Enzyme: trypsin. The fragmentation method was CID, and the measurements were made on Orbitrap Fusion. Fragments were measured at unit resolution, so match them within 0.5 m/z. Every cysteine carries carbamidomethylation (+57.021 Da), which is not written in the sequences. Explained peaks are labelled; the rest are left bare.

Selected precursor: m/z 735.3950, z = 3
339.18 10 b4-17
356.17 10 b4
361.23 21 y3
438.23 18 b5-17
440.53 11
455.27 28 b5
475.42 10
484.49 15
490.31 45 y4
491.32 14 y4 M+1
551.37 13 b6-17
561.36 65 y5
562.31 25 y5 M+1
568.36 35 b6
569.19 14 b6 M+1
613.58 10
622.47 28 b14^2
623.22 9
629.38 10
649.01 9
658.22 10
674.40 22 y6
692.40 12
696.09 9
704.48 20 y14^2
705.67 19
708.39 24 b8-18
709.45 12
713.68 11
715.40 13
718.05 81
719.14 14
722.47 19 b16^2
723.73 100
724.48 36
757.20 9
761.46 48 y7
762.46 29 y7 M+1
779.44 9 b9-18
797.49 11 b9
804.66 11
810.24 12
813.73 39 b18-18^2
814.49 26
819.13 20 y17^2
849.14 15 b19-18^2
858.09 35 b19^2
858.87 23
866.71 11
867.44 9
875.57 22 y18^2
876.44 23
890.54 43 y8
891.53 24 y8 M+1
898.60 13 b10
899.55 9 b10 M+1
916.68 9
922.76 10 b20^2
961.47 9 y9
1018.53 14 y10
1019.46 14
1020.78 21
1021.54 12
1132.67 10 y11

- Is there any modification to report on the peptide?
  No modification to report.

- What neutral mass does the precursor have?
  2203.163 Da. Working: subtract the proton mass 1.00728 from the m/z, then multiply by 3.

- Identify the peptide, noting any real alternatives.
  - QGAVVIGTATSSNGAESIAETLK - high

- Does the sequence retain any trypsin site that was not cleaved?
  None were missed.

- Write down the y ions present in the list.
  y3, y4, y5, y6, y7, y8, y9, y10, y11, y14, y17 and y18.

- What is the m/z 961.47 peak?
  The identity of the m/z 961.47 peak is y9: the last 9 residues (AESIAETLK), charge 1+.

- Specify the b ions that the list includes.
  b4, b5, b6, b9, b10, b14, b16, b19 and b20.